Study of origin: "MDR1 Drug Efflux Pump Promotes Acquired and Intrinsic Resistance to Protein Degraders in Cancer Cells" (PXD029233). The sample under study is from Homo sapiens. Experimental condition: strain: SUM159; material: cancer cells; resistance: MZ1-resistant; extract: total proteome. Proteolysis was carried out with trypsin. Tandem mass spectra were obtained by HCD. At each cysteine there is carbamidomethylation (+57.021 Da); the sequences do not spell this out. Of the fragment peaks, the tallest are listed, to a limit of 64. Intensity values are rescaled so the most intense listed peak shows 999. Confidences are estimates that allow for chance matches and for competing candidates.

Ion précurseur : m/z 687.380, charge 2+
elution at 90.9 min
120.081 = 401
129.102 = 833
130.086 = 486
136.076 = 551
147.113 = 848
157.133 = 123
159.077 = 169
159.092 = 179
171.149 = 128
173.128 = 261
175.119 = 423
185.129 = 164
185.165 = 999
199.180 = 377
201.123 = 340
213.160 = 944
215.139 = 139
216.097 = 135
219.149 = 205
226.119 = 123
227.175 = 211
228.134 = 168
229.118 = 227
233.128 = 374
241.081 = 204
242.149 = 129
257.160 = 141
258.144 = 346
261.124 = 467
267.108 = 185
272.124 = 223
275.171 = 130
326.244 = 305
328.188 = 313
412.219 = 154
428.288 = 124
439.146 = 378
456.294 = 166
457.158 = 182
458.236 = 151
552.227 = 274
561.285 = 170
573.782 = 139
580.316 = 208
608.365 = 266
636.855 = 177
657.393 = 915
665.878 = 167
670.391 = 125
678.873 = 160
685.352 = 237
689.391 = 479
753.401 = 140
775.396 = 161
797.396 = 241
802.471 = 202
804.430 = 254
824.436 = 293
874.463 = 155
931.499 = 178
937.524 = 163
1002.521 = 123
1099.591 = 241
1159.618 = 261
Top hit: [Carbamyl]-DLYIRPNIAQK
Confidence in the match: favoured
Precursor neutral mass: 1372.745 Da
Explained peaks: 147.113 = y1, 275.171 = y2, 670.391 = y6, 608.365 = y10++, 272.124 = b2, 458.236 = b7++, 1099.591 = b9, 129.102 = y1-H2O, 130.086 = y1-NH3, 257.160 = y2-H2O, 258.144 = y2-NH3, 678.873 = precursor-NH3++, 136.076 = Imm-Y